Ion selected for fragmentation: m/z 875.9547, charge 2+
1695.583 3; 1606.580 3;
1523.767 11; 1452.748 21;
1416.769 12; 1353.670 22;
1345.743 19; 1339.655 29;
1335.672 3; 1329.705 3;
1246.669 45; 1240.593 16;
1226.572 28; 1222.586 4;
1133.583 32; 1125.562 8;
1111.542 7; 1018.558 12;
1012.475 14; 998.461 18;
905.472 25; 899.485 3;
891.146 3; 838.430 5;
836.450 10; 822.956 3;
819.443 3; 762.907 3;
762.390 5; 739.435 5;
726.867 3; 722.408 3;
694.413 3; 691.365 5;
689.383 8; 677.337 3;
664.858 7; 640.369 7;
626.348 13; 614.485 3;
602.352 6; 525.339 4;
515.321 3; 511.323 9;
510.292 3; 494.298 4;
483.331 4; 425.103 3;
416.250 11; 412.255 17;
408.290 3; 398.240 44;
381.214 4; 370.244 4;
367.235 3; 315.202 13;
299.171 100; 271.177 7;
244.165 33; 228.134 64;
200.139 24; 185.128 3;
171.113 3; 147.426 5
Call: NLAILDIC(cam)FSSTTAPK
Reliability: 99%
Other possibilities: none
PTMs: carbamidomethylation on C8; Formula: C77H127N19O25S; Calculated monoisotopic mass: 1749.8971 Da; Precursor mass error: -1.3 ppm; Cleavages seen: 11 of 15; Stretches of unproven order: N1-L2, S10-T12, P15-K16
Fragment matches:
internal LA 185.13
a2 200.14
b2 228.13
y2 244.17
a3 271.18
b3 299.17
y3 315.20
y4-H2O 398.24
b4 412.26
y4 416.25
b5 525.34
b6 640.37
y7 691.37
y13²⁺ 726.87
y14²⁺ 762.39
y8 838.43
y9 998.46
y10 1111.54
y11 1226.57
b12 1335.67
y12 1339.66
y13 1452.75
y14 1523.77

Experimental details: Experimental condition: run type: standard. Fragmentation type: HCD. Sample: chemically synthesised peptides.